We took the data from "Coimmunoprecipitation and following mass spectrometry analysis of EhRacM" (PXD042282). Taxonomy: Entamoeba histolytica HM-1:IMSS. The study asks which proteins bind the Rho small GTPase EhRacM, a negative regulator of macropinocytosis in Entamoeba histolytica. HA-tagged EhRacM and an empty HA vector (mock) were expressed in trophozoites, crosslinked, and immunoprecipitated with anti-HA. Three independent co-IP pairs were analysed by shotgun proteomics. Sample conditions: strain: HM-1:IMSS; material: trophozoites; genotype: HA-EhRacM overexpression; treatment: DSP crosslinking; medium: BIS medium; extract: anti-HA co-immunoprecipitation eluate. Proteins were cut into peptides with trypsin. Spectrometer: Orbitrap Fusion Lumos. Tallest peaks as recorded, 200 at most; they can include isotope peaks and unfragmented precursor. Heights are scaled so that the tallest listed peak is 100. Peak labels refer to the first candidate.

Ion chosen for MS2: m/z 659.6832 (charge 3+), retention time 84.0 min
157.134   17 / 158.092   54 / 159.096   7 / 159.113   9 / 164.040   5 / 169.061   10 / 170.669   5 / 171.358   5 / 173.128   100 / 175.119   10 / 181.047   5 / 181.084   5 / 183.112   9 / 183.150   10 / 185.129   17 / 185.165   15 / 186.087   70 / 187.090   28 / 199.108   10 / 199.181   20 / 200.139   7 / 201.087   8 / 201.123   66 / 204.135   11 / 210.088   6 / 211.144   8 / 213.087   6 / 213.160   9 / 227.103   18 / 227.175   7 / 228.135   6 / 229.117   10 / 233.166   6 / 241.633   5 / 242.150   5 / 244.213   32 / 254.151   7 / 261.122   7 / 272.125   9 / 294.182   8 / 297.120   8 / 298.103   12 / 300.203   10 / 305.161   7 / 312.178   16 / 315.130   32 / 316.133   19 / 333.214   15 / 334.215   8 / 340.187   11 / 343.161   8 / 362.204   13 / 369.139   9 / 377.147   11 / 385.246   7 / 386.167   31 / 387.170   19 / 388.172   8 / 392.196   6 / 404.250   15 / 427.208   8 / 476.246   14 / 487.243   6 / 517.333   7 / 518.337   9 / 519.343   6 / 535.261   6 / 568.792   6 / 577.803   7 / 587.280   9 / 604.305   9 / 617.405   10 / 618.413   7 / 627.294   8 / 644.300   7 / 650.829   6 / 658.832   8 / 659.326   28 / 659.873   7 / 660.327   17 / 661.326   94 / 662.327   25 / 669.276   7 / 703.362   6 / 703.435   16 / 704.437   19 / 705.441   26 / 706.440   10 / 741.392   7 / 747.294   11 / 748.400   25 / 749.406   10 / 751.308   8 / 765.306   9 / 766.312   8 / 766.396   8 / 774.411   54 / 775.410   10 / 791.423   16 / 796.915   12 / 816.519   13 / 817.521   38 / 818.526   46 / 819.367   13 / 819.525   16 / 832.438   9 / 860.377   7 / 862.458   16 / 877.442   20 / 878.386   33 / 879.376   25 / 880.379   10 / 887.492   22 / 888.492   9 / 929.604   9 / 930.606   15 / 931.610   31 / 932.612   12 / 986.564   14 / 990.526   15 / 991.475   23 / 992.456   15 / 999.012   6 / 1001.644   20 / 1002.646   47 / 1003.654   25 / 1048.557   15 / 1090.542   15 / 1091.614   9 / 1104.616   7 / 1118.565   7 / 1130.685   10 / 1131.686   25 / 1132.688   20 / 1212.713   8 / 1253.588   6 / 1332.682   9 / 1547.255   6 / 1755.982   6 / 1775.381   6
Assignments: [(204.135, "y2 +GK"), (362.204, "y4 +GT"), (476.246, "y5 +N"), (604.305, "y6 +Q"), (661.326, "y7 +G"), (774.411, "y8 +L"), (887.492, "y9 +L"), (986.564, "y10 +V"), (186.087, "b3 +AGG"), (765.306, "b8"), (878.386, "b9 +I"), (991.475, "b10 +I"), (1090.542, "b11 +V"), (587.280, "y6-NH3"), (644.300, "y7-NH3"), (747.294, "b8-H2O"), (860.377, "b9-H2O"), (158.092, "a3"), (377.147, "GGFD internal"), (159.096, "a3 13C"), (662.327, "y7 13C"), (766.312, "b8 13C"), (775.410, "y8 13C"), (888.492, "y9 13C")]
Sequence: AGGFDTSEIIVLLGQNGTGK (high, 99%)
Intensity explained: 25% | Backbone bonds with an ion: 11 of 19 | Observed mass: 1976.028 Da